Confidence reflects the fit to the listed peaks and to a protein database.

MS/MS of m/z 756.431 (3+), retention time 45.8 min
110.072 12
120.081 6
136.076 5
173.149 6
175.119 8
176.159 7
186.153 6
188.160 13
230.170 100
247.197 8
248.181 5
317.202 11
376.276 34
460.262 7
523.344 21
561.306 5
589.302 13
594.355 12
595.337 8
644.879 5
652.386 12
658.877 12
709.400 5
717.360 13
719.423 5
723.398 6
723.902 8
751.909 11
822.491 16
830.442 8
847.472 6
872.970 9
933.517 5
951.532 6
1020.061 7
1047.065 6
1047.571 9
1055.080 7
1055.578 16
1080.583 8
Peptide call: [TMT6plex]-SE[Methyl]EQLK[TMT6plex]EEGIEFK[TMT6plex]
Confidence: 0.85
Close rivals: [TMT6plex]-SEE[Methyl]QLK[TMT6plex]EEGIEFK[TMT6plex] (prob. 0.05)
The peaks do not settle the modification site.
PTMs: a TMT 6/10/11-plex tag on the N-terminus, methylation on E2, a TMT 6/10/11-plex tag on K6 and a TMT 6/10/11-plex tag on K13
Elemental formula: C93[13C]12H170N19[15N]3O32
Monoisotopic mass: 2266.2665 Da
Intensity explained: 70%
Bond coverage: 12 of 12
Protein's organism: Mus musculus
Precursor neutral mass: 2266.271 Da
Residues whose order the peaks leave open: none
Fragment ions (first sequence):
- y(1)+, 376.276
- y(2)+, 523.344
- y(3)+, 652.386
- y(5)+, 822.491
- y(6)+, 951.532
- y(7)+, 1080.583
- y(8)++, 719.423
- b(1)+, 317.202
- b(2)+, 460.262
- b(3)+, 589.302
- b(4)+, 717.360
- b(5)+, 830.442
- b(6)++, 594.355
- b(7)++, 658.877
- b(8)++, 723.398
- b(9)++, 751.909
- b(11)++, 872.970
- y(6)-H2O+, 933.517
- a(3)+, 561.306
- imm(F), 120.081
- tag ion, 230.170
- b(8)++ iso1, 723.902

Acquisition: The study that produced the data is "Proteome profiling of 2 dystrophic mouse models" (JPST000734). The origin of the sample is Mus musculus. Proteolytic enzyme: trypsin. Run on Q Exactive, fragmented with HCD.